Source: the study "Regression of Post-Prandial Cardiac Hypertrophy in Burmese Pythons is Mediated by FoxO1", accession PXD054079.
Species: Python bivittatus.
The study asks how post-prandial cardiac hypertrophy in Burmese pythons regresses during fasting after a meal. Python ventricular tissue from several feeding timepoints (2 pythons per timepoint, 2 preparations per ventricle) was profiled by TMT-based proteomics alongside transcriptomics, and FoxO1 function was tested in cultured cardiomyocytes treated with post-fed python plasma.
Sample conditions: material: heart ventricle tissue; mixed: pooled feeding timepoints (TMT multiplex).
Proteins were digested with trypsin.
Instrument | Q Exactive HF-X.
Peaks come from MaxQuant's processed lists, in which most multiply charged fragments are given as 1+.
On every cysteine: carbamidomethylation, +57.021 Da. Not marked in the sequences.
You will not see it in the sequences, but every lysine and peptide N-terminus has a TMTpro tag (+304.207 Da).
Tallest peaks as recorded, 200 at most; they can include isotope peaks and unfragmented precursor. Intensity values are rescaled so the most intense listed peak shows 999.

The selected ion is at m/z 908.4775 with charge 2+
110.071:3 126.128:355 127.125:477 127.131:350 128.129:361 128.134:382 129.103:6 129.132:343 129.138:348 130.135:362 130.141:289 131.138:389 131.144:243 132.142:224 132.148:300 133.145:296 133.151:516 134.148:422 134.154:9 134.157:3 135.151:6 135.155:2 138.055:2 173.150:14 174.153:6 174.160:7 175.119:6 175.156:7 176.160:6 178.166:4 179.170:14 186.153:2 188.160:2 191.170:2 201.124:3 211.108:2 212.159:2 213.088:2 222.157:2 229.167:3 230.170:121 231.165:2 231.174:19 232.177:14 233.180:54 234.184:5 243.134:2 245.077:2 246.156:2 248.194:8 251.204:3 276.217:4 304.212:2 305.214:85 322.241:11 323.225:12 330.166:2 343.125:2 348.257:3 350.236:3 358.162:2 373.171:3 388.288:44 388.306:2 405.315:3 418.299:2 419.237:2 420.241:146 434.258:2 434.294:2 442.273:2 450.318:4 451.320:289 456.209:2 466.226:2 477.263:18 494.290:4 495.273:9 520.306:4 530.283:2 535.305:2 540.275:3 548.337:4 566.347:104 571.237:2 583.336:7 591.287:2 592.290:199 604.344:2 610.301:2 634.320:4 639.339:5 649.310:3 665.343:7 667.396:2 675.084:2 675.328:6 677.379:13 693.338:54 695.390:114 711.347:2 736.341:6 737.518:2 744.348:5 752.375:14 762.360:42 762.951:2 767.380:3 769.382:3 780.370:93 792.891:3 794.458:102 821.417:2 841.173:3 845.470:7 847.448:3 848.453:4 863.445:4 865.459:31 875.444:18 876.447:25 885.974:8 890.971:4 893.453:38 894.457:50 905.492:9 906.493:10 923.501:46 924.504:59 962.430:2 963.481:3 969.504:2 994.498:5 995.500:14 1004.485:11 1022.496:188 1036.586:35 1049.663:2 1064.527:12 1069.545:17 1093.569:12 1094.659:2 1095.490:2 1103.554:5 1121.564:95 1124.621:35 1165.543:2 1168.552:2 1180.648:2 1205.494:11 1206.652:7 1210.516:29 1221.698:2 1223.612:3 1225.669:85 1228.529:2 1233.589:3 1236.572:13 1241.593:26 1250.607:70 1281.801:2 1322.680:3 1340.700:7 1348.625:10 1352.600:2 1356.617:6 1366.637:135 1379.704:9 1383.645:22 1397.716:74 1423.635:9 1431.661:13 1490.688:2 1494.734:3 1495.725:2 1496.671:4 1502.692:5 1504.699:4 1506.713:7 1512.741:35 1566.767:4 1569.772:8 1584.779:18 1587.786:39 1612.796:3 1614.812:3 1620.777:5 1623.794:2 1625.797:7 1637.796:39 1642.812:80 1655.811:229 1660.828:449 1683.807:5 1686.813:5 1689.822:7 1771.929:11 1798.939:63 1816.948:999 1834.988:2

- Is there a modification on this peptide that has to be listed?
  No reportable modification.

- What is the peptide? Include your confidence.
  DGDTSIEVEDK
Certainty: 99%
Other possibilities: n/a

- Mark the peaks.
  y1 +K at 451.320 | y2 +D at 566.347 | y3 +E at 695.390 | y4 +V at 794.458 | y5 +E at 923.501 | y6 +I at 1036.586 | b1 +D at 420.241 | b2 +G at 477.263 | b3 +D at 592.290 | b4 +T at 693.338 | b5 +S at 780.370 | b6 +I at 893.453 | b7 +E at 1022.496 | b8 +V at 1121.564 | b9 +E at 1250.607 | y1-NH3 at 434.294 | y2-H2O at 548.337 | y3-H2O at 677.379 | y5-H2O at 905.492 | y8-H2O at 1206.652 | b4-H2O at 675.328 | b5-H2O at 762.360 | b6-H2O at 875.444 | b7-H2O at 1004.485 | b8-H2O at 1103.554 | a4 at 665.343 | a5 at 752.375 | a6 at 865.459 | a7 at 994.498 | a8 at 1093.569 | internal-SIE at 330.166 | internal-EVE at 358.162 | cleaved tag at 305.214 | reporter ion at 126.128 | reporter ion at 127.125 | reporter ion at 127.131 | reporter ion at 128.129 | reporter ion at 128.134 | reporter ion at 129.132 | reporter ion at 129.138 | reporter ion at 130.135 | reporter ion at 130.141 | reporter ion at 131.138 | reporter ion at 131.144 | reporter ion at 132.142 | reporter ion at 132.148 | reporter ion at 133.145 | reporter ion at 133.151 | reporter ion at 134.148 | reporter ion at 134.154 | reporter ion at 134.157 | reporter ion at 135.151 | reporter ion at 135.155

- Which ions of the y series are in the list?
  y1, y2, y3, y4, y5 and y6.

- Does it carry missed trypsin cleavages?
  Zero missed sites.

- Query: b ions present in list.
  b1, b2, b3, b4, b5, b6, b7, b8 and b9.